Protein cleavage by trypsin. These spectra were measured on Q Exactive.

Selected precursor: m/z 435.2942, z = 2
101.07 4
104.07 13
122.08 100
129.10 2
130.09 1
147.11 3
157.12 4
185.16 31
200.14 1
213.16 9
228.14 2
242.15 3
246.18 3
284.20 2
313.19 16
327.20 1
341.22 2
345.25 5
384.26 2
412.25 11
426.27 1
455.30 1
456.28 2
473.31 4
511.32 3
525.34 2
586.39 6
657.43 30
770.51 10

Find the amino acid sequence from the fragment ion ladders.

In neutral form, the 2+ precursor at m/z 435.2942 has a mass of 868.574 Da.

y ladder, read from the C-terminal end, beginning with water plus a proton (19.018):
y1 147.11: +128.09 = K
y2 246.18: +99.07 = V
y3 345.25: +99.07 = V
y4 473.31: +128.06 = Q
y5 586.39: +113.08 = L/I
y6 657.43: +71.04 = A
y7 770.51: +113.08 = L/I
Intact peptide (MH+) less the final y ion: 99.07 = V

b ions, from the N-terminus, starting at a proton (1.007):
b2 213.16: +212.15 = a gap that may be L/I + V (this step gives no order)
b3 284.20: +71.04 = A
b5 525.34: +241.14 = a gap that may be L/I + Q (this step gives no order)
The gap from the last b ion to the whole peptide (MH+, less water) is 326.23, which corresponds to a stretch of undetermined residues

We match the spectrum to VLALQVVK, calculated mass 868.575 Da. Telling L from I takes more than these masses.

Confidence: 99%
Ions assigned:
101.07,immonium Q
130.09,y1-NH3
147.11,y1
213.16,b2
246.18,y2
284.20,b3
313.19,internal ALQ
327.20,internal QVV
341.22,internal LQV
345.25,y3
412.25,internal ALQV
426.27,internal LALQ
455.30,y4-H2O
456.28,y4-NH3
473.31,y4
525.34,b5
586.39,y5
657.43,y6
770.51,y7